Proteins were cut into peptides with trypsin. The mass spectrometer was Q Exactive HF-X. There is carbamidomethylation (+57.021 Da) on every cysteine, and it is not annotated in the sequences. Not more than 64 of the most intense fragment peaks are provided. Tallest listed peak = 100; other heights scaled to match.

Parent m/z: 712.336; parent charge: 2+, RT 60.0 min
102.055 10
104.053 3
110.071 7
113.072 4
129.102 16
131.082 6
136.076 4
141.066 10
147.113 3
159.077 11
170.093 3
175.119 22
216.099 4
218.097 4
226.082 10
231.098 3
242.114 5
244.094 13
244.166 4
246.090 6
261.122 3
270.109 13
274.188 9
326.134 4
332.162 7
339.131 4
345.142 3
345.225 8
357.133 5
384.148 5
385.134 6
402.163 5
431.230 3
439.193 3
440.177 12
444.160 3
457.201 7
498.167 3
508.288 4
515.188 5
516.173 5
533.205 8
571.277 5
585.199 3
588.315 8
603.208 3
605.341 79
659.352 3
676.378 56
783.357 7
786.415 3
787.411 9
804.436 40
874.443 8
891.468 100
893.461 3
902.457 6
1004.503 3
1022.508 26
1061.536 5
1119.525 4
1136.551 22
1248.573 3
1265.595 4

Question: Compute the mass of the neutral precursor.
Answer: The m/z less the proton mass (1.00728), all multiplied by 2, is 1422.657 Da.

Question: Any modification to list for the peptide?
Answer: The answer is no.

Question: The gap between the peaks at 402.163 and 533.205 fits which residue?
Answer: A gap of 131.042 fits methionine (M), residue mass 131.040.

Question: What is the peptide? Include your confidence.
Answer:
1. GTENMSQAPYAVR (high, 99%)

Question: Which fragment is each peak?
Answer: 175.12 is y1; 274.19 is y2; 345.23 is y3; 508.29 is y4; 605.34 is y5; 676.38 is y6; 804.44 is y7; 891.47 is y8; 1022.51 is y9; 1136.55 is y10; 1265.60 is y11; 159.08 is b2; 402.16 is b4; 533.21 is b5; 588.32 is y5-NH3; 659.35 is y6-NH3; 787.41 is y7-NH3; 874.44 is y8-NH3; 1004.50 is y9-H2O; 1119.53 is y10-NH3; 1248.57 is y11-NH3; 141.07 is b2-H2O; 270.11 is b3-H2O; 384.15 is b4-H2O; 385.13 is b4-NH3; 515.19 is b5-H2O; 516.17 is b5-NH3; 603.21 is b6-NH3; 131.08 is a2; 216.10 is SQ internal; 218.10 is NM-CO internal; 226.08 is EN-H2O internal; 231.10 is TE internal; 244.09 is EN internal; 246.09 is NM internal; 261.12 is PY internal; 332.16 is APY internal; 345.14 is TEN internal; 431.23 is PYAV internal; 102.06 is imm(E); 104.05 is imm(M); 136.08 is imm(Y)

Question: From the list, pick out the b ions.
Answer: b2, b4 and b5.

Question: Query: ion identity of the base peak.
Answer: The signal at m/z 891.468 is annotated y8: the last 8 residues (SQAPYAVR), charge 1+.